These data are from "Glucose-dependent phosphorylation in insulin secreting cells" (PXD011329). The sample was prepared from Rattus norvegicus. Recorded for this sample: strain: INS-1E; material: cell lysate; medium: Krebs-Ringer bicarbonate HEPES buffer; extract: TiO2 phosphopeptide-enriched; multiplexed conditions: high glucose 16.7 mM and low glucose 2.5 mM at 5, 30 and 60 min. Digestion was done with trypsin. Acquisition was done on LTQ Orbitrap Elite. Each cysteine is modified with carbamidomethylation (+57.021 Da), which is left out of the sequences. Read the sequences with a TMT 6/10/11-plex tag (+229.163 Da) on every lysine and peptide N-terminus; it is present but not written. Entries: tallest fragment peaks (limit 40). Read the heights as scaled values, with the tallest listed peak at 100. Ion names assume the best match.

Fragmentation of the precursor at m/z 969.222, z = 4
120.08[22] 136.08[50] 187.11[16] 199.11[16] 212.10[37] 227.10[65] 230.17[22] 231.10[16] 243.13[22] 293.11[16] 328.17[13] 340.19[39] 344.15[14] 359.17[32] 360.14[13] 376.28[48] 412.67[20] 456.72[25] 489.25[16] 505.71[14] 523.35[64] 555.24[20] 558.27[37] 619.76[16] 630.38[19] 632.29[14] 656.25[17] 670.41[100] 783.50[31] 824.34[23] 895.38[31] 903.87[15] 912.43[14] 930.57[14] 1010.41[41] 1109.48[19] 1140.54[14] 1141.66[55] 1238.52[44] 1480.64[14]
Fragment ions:
y1 376.28
y2 523.35
y3 670.41
y4 783.50
y5 930.57
y7 1141.66
b3 489.25
b4 656.25
b6 824.34
b7 895.38
b8 1010.41
b9 1109.48
b10 1238.52
b12 1480.64
b4-H3PO4 558.27
b8-H3PO4 912.43
b10-H3PO4 1140.54
int EP-CO 199.11
int PN 212.10
int EP 227.10
int TE 231.10
int EI 243.13
int EY 293.11
int PEI 340.19
int DVE 344.15
int PNF 359.17
int TEE 360.14
int PEIYE 632.29
F immonium 120.08
Y immonium 136.08
whole tag 230.17
Plausible peptides:
- GSDS[Phospho]PAADVEIEYVTEEPEIYEPNFIFFK | confident
PTMs: phosphorylation on S4 | Molecular formula: C170[13C]8H260N33[15N]2O59P | Share of listed intensity explained: 86% | Bond coverage: 14 of 28 | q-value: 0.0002 | Source protein: Splicing factor 3b, subunit 2 (Predicted), isoform CRA_a (Sf3b2, A6HZ38) | Residues: 342-370 | Organism: Rattus norvegicus | Order not shown by the fragments: G1-D3, P5-A6, I11-E12, Y13-E22, P23-N24